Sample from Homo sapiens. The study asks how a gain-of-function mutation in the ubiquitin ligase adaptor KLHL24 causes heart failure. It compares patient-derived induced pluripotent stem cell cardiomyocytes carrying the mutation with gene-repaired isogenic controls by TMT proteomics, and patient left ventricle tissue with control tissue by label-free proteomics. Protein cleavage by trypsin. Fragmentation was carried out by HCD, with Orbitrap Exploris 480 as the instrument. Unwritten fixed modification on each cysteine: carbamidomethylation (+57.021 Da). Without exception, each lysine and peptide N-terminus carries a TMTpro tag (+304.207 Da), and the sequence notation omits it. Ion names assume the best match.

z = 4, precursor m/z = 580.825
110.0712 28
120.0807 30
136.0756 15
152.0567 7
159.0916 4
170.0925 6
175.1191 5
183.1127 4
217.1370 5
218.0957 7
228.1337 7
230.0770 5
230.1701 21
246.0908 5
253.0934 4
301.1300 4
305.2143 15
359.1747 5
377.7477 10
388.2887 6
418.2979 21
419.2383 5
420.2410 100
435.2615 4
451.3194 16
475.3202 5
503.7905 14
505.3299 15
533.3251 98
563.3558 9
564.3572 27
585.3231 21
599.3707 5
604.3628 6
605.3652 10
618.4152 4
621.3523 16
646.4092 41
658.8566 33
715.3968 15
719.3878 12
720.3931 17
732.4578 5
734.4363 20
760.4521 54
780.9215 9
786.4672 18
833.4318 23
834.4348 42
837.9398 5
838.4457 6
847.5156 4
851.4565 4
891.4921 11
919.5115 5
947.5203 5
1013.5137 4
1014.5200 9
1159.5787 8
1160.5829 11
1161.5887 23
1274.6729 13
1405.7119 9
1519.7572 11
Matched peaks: 420.2410 is b1, 533.3251 is b2, 760.4521 is b4, 646.4092 is b3, 658.8566 is y7++, 120.0807 is imm F, 110.0712 is imm H, 585.3231 is y6++, 451.3194 is y1, 305.2143 is tag ion, 715.3968 is y8++, 505.3299 is a2, 136.0756 is imm Y, 503.7905 is y5++, 891.4921 is b5, 377.7477 is y3++, 780.9215 is y9++, 228.1337 is internal IN, 218.0957 is internal NM-CO, 838.4457 is y10++ 13C, 837.9398 is y10++, 359.1747 is internal INM, 246.0908 is internal NM, 732.4578 is a4, 618.4152 is a3, 435.2615 is y4++, 253.0934 is internal HD, 301.1300 is internal YH
Likeliest peptide: DIINMLFYHDRFK, very strong
Modified residues: only the fixed ones | Molecular formula: C96[13C]14H168N22[15N]4O26S | Calculated mass: 2319.2695 Da | Share of listed intensity explained: 59% | Bond coverage: 11 of 12 | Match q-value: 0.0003 | Species: Homo sapiens | Precursor neutral mass: 2319.271 Da | Order not fixed by the main ion series: R11-F12